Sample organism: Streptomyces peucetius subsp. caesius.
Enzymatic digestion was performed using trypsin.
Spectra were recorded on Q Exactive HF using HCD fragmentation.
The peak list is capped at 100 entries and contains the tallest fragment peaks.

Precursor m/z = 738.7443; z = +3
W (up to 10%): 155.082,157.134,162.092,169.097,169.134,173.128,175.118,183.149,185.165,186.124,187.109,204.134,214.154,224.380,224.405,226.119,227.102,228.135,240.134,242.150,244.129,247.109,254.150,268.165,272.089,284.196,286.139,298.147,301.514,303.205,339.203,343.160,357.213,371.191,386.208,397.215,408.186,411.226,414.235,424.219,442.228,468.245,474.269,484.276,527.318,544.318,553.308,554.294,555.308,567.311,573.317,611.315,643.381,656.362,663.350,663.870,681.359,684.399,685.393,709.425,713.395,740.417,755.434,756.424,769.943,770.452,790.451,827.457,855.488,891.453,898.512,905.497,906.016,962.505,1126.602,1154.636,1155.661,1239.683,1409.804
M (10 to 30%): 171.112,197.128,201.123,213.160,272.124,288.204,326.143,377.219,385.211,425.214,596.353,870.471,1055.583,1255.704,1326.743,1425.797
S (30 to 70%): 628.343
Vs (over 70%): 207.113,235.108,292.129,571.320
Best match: YAGIGDVIVATVK[+57.0215]DAIPGGNVK
How sure: 70%
Other possibilities: something else, probability 30%
Peak assignments: 474.269 -> y5 | 571.320 -> y6 +P | 684.399 -> y7 +I | 755.434 -> y8 +A | 870.471 -> y9 +D | 1055.583 -> y10 +K[+57.0215] | 1154.636 -> y11 +V | 1255.704 -> y12 +T | 628.343 -> y12++ | 1326.743 -> y13 +A | 663.870 -> y13++ | 1425.797 -> y14 +V | 713.395 -> y14++ | 769.943 -> y15++ +I | 905.497 -> y18++ +GDV | 235.108 -> b2 +YA | 292.129 -> b3 +G | 554.294 -> y6-NH3 | 207.113 -> a2 | 155.082 -> internal PG | 171.112 -> internal GI | 173.128 -> internal TV-CO | 185.165 -> internal VI-CO | 201.123 -> internal TV | 213.160 -> internal VI | 228.135 -> internal GIG | 242.150 -> internal AGI | 268.165 -> internal IPG | 272.124 -> internal GDV | 284.196 -> internal IVA | 286.139 -> internal IGD | 326.143 -> internal PGGN | 339.203 -> internal AIPG | 343.160 -> internal GIGD | 425.214 -> internal PGGNV